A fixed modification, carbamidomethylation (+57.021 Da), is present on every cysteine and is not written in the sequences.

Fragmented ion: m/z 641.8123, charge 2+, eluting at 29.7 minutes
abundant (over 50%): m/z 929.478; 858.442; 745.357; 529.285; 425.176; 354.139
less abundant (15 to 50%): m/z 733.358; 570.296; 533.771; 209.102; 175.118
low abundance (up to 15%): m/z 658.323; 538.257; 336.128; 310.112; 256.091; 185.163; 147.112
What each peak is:
175.118	y1 +R
529.285	y4 +PAW
658.323	y5 +E
745.357	y6 +S
858.442	y7 +L
929.478	y8 +A
533.771	y9++ +H
354.139	b3 +DTH
425.176	b4 +A
538.257	b5 +L
336.128	b3-H2O
209.102	int. HA
Possible identities:
  DTHALSEPAWR (very high, 99%)
Mods: none; Formula: C56H83N17O18; Monoisotopic mass: 1281.6102 Da; Error: -0.1 ppm; Matched intensity: 89%; Bond coverage: 7 of 10; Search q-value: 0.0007; Precursor neutral mass: 1281.610 Da; Residues whose order the peaks leave open: D1-T2, P8-W10

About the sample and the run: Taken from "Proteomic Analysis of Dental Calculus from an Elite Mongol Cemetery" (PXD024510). Recorded for this sample: organism: Homo sapiens; material: dental calculus (archaeological); extract: SP3 protein extraction, trypsin digest. Peptides were generated by digestion with trypsin. Spectra from Q Exactive.